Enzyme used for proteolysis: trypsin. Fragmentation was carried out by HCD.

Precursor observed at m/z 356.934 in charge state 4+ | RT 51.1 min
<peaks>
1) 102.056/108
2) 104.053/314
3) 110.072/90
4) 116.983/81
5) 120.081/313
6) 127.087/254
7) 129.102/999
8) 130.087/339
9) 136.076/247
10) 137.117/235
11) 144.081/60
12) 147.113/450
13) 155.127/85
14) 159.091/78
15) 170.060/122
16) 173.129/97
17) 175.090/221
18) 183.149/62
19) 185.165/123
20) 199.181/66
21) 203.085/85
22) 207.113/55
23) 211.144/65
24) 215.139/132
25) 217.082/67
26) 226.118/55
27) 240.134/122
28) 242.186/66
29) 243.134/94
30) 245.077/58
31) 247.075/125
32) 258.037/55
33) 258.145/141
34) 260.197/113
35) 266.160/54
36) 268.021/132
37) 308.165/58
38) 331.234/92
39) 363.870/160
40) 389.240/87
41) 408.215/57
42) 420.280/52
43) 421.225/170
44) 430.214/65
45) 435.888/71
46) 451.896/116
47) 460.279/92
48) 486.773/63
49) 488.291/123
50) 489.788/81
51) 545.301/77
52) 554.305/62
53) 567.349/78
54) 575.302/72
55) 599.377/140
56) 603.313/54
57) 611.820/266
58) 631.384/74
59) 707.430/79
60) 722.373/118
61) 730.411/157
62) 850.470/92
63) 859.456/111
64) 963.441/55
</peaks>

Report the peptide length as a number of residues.
12 amino acid residues.

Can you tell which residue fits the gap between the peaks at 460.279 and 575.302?
The interval measures 115.023 and matches aspartate (D), residue mass 115.027.

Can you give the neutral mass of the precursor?
The neutral mass is 1423.707 Da, from (m/z − 1.00728) × 4.

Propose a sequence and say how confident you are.
  AMDEKKFDEALK (high)

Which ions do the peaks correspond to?
147.11 is y1; 260.20 is y2; 331.23 is y3; 460.28 is y4; 575.30 is y5; 722.37 is y6; 850.47 is y7; 489.79 is y8^2+; 554.31 is y9^2+; 611.82 is y10^2+; 408.22 is y10^3+; 451.90 is y11^3+; 203.09 is b2; 129.10 is y1-18; 130.09 is y1-17; 242.19 is y2-18; 545.30 is y9-18^2+; 175.09 is a2; 102.06 is Imm-E; 104.05 is Imm-M; 120.08 is Imm-F

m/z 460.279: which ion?
The identity of the m/z 460.279 peak is y4: the last 4 residues (EALK), charge 1+.

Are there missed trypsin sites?
Total missed: 2 (after K5 and K6).